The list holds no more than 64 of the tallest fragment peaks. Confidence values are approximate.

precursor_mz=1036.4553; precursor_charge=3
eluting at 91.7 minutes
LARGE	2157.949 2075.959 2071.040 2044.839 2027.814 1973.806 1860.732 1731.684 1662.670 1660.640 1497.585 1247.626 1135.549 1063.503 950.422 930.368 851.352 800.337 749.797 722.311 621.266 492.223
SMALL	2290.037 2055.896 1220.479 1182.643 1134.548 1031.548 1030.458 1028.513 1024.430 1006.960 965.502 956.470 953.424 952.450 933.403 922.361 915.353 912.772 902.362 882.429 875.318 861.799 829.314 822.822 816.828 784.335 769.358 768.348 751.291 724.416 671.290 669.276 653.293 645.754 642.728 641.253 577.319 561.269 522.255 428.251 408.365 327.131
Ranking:
- ITSGYMM(+15.99)MTGMNYYAELAIVETEC(+57.02)NAK	50%
- ITSGYMMM(+15.99)TGMNYYAELAIVETEC(+57.02)NAK	25%
- ITSGYMMMTGM(+15.99)NYYAELAIVETEC(+57.02)NAK	15%
The site of the modification is ambiguous.
From protein: Cystatin fetuin-A-type domain-containing protein (A0A8L0DVF1)
Peaks accounted for under the best match: y4 = 492.22, y5 = 621.27, y6 = 722.31, y7 = 851.35, y8 = 950.42, y9 = 1063.50, y10 = 1134.55, y11 = 1247.63, y18 = 2075.96, b5 = 522.26, b6 = 653.29, b7 = 800.34, b11 = 1220.48, b13 = 1497.59, b14 = 1660.64, b15 = 1731.68, b16 = 1860.73, b17 = 1973.81, b18 = 2044.84, b19 = 2157.95, y8-17 = 933.40, y20-18 = 2290.04, b18-17 = 2027.81, precursor-18^3 = 1030.46, internal-YY = 327.13, y10 13C = 1135.55

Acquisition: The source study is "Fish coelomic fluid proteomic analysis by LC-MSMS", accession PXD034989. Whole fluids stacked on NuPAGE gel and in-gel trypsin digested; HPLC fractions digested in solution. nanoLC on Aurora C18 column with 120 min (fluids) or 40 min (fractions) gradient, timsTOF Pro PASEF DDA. Digested with trypsin. Instrument for these spectra: timsTOF Pro.